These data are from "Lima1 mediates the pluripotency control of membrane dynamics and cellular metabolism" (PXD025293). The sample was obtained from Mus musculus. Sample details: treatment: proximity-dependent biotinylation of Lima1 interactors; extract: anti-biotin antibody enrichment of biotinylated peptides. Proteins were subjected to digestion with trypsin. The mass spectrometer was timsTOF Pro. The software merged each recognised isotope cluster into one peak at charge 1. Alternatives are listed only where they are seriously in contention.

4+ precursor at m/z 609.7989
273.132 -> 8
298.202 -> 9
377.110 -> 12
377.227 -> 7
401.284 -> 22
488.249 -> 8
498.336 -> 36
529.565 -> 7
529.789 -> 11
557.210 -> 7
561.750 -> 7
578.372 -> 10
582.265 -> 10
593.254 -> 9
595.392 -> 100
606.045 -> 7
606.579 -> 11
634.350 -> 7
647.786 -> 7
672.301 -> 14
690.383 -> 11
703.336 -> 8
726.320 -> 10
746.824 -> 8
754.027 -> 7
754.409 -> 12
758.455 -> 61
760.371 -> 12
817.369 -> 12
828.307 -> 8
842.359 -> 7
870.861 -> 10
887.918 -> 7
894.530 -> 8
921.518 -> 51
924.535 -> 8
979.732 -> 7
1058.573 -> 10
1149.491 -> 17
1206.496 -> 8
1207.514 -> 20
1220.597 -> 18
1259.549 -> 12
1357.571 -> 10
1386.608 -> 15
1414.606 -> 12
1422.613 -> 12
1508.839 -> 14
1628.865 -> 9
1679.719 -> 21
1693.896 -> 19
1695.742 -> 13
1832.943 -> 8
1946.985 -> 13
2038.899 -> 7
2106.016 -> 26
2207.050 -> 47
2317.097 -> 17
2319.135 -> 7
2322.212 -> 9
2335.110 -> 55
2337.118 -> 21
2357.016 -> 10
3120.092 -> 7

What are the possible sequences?
TGATC[+57.0215]DHWQLHAHYYPPLLR
ID confidence: firm

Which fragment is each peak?
401.284 = y3 | 498.336 = y4 | 595.392 = y5 | 298.202 = y5 2+ | 758.455 = y6 | 921.518 = y7 | 1058.573 = y8 | 529.789 = y8 2+ | 690.383 = y11 2+ | 754.409 = y12 2+ | 1693.896 = y13 | 2106.016 = y16 | 2207.050 = y17 | 2335.110 = y19 | 578.372 = y5-NH3 | 2317.097 = y19-H2O | 377.110 = TC[+57.0215]D internal

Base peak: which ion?
m/z 595.392 is due to y5, that is, the last 5 residues (PPLLR), charge 1+.